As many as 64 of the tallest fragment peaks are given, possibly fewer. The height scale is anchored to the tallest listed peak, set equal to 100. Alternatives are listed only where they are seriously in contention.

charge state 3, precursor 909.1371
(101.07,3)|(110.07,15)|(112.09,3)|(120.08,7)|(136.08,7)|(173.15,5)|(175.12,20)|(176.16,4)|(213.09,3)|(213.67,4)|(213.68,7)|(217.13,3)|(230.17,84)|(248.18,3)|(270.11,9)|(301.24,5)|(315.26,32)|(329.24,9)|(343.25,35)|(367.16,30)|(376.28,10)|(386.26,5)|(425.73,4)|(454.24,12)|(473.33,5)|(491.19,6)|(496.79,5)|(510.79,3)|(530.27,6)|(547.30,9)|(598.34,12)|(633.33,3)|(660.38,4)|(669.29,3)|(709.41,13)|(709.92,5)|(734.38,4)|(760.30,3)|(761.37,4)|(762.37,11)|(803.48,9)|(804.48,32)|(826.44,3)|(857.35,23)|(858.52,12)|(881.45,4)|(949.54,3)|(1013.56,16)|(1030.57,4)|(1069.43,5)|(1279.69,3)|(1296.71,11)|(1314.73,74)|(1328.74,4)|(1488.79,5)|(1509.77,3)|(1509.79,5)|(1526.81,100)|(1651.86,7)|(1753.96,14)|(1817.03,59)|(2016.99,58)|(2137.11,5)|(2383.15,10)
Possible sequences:
1) [+229.1629]-IPPGDPMFDPDQRGDVVLPFQR	high, 90%
Mass error: -0.1 ppm; Bonds covered: 9 of 21; From protein: Dual oxidase 1 (DUOX1, Q9NRD9)
Fragment annotation:
| m/z | ion |
|---|---|
| 1526.81 | y13 |
| 230.17 | tag ion |
| 1314.73 | y11 |
| 2016.99 | y17 |
| 343.25 | b1 |
| 315.26 | a1 |
| 367.16 | internal-PPGD |
| 175.12 | y1 |
| 709.41 | b5 |
| 858.52 | y7 |
| 1296.71 | y11-H2O |
| 2383.15 | y21 |
| 270.11 | internal-PGD |
| 547.30 | y4 |
| 120.08 | immonium F |
| 491.19 | internal-DPMF |
| 530.27 | y4-NH3 |
| 1509.79 | y13-NH3 |
| 1030.57 | y9 |
| 660.38 | y5 |
| 213.09 | internal-DP |
| 101.07 | immonium Q |
| 669.29 | internal-PDQRGD |
| 112.09 | immonium R-NH3 |

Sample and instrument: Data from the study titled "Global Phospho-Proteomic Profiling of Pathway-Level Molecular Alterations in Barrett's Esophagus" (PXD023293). The analysed material came from Homo sapiens. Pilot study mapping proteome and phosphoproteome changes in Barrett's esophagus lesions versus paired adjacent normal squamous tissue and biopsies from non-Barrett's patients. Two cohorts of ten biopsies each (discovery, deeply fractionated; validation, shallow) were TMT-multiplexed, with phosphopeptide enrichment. Conditions of this sample: material: esophageal biopsy; multiplexed: Barrett's esophagus, paired adjacent normal and non-Barrett's control biopsies. Peptides were generated by digestion with trypsin. The mass spectrometer used for acquisition was Q Exactive HF-X. The peak lists were processed by MaxQuant, which moves fragments of known charge to their 1+ m/z.